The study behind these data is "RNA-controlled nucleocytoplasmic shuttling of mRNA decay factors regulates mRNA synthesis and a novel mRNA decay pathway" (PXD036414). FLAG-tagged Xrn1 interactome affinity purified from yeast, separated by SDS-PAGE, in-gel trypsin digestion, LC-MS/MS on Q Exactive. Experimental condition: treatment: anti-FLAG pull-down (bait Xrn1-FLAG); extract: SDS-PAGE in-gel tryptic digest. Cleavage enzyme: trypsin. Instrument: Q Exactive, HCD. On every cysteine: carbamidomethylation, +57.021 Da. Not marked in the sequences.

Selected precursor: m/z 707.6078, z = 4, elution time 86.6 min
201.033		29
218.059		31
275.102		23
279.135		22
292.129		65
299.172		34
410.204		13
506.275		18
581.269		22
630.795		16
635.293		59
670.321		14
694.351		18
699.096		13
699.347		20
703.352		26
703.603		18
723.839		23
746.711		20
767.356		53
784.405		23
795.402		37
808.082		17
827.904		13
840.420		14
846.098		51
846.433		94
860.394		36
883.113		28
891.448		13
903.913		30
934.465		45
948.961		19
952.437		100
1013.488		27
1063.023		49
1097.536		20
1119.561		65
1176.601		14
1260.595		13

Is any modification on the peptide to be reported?
No, there is none to report.

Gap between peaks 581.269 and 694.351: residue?
The gap amounts to 113.082; the matching residue is leucine or isoleucine (L/I) at residue mass 113.084.

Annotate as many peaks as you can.
581.269 [y4], 694.351 [y5], 795.402 [y6], 891.448 [y14^2], 948.961 [y15^2], 1013.488 [y16^2], 1063.023 [y17^2], 1119.561 [y18^2], 746.711 [y18^3], 784.405 [y19^3], 808.082 [y20^3], 846.098 [y21^3], 292.129 [b2], 275.102 [b2-NH3], 703.352 [parent-NH3^4], 299.172 [NAI internal], 703.603 [parent-NH3^4 13C], 846.433 [y21^3 13C]

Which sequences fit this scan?
YQNAIIVEDKEELETEKTIYNER (0.99)

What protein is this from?
5'-3' exoribonuclease 1 (XRN1, P22147), residues 485 to 507.

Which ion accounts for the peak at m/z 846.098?
The annotation at m/z 846.098 is y21^3, which stands for the last 21 residues (NAIIVEDKEELETEKTIYNER), charge 3+.

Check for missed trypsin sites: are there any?
2, located after K10 and K17.

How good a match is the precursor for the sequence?
Expected m/z 707.6054; deviation +3.4 ppm.